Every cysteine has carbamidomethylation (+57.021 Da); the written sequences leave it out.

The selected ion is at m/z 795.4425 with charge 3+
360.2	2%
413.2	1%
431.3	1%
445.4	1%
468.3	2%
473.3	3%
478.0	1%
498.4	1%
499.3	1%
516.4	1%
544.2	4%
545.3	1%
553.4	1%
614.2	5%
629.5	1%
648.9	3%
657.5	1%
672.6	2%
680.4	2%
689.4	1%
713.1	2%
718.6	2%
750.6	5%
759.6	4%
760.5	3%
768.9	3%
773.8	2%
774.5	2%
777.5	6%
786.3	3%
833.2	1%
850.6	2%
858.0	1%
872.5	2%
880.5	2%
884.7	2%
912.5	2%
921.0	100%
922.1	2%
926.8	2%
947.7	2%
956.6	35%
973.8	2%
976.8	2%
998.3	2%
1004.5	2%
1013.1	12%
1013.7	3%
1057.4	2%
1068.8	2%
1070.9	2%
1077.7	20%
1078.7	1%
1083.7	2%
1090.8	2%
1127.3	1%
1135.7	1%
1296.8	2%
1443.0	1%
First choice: MVELAPYNGLPHLVAPVITDVK[+8.0142] (fairly confident)
Theoretical neutral mass: 2383.3065 Da
Bond coverage: 6 of 21
Observed mass: 2383.306 Da
Stretches of unproven order: M1-V2, Y7-L10, P11-K22
Fragment annotation:
360.2	2% b3
413.2	1% n/a
431.3	1% n/a
445.4	1% n/a
468.3	2% n/a
473.3	3% b4
478.0	1% n/a
498.4	1% n/a
499.3	1% n/a
516.4	1% n/a
544.2	4% b5
545.3	1% b5 isotope
553.4	1% n/a
614.2	5% n/a
629.5	1% n/a
648.9	3% y12²⁺
657.5	1% n/a
672.6	2% n/a
680.4	2% n/a
689.4	1% n/a
713.1	2% n/a
718.6	2% n/a
750.6	5% n/a
759.6	4% n/a
760.5	3% n/a
768.9	3% n/a
773.8	2% n/a
774.5	2% n/a
777.5	6% n/a
786.3	3% b7-H2O
833.2	1% n/a
850.6	2% n/a
858.0	1% n/a
872.5	2% y16²⁺
880.5	2% n/a
884.7	2% n/a
912.5	2% n/a
921.0	100% y17²⁺
922.1	2% n/a
926.8	2% n/a
947.7	2% n/a
956.6	35% y18²⁺
973.8	2% n/a
976.8	2% n/a
998.3	2% n/a
1004.5	2% n/a
1013.1	12% y19²⁺
1013.7	3% n/a
1057.4	2% n/a
1068.8	2% y20-H2O²⁺
1070.9	2% n/a
1077.7	20% y20²⁺
1078.7	1% n/a
1083.7	2% n/a
1090.8	2% n/a
1127.3	1% n/a
1135.7	1% n/a
1296.8	2% n/a
1443.0	1% n/a

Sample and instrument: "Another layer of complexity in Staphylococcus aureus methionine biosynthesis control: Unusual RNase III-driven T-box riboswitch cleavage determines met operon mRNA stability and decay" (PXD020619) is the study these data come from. Origin (species): Staphylococcus aureus subsp. aureus str. Newman. The peptides come from proteins digested with trypsin. MS2 resolution: low (0.5 m/z tolerance).